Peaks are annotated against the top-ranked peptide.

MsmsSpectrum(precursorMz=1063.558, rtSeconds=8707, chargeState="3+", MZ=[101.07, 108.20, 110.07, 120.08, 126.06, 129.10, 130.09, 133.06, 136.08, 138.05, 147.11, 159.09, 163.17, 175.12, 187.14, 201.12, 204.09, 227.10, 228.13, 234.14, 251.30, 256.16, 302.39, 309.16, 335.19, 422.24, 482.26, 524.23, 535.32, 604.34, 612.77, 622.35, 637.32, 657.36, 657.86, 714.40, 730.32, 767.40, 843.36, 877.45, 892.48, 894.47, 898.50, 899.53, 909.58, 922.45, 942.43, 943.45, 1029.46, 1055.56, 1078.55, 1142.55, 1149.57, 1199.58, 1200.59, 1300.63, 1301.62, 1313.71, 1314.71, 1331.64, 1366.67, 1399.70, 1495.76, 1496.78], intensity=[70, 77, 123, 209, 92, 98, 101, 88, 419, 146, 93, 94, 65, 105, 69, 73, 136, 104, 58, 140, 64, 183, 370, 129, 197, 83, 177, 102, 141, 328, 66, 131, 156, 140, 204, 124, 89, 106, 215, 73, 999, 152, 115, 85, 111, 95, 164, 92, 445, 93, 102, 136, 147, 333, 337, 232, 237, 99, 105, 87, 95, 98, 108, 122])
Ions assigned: 129.10 = a1; 130.09 = y1-NH3; 136.08 = Y immonium; 147.11 = y1; 159.09 = y3-H2O 2+; 201.12 = int LS; 227.10 = int PE; 228.13 = int NI; 234.14 = y2; 256.16 = b2; 309.16 = int PPN; 335.19 = y3; 422.24 = int IPPN; 482.26 = b4; 524.23 = int PEPEA; 535.32 = int PPNIL; 622.35 = int PPNILS; 637.32 = int PEPEAI; 657.36 = b12 2+; 657.86 = b12 2+ iso1; 843.36 = y7; 892.48 = b8; 942.43 = y8; 943.45 = y8 iso1; 1029.46 = y9; 1142.55 = y10; 1199.58 = y11; 1200.59 = y11 iso1; 1300.63 = y12; 1301.62 = y12 iso1; 1313.71 = b12; 1314.71 = b12 iso1; 1399.70 = y13; 1496.78 = b14-NH3
Top candidate: K(+27.99)VPEPEAIPPNILSYLVTGISVNC(+57.02)AYTSK
Reliability: more likely than not
Not ruled out: (+27.99)-KVPEPEAIPPNILSYLVTGISVNC(+57.02)AYTSK (less likely)

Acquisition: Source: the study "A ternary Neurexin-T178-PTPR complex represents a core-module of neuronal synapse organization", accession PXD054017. The study covers Mus musculus and Rattus norvegicus. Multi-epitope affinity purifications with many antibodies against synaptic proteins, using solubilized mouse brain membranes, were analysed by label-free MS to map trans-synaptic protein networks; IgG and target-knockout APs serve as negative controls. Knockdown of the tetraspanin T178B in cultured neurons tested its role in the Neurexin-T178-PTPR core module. Recorded for this sample: material: brain membrane fraction; treatment: none (input membranes); method: Q Exactive HF-X, HCD top25. Proteolytic enzyme: trypsin. Fragmentation by HCD.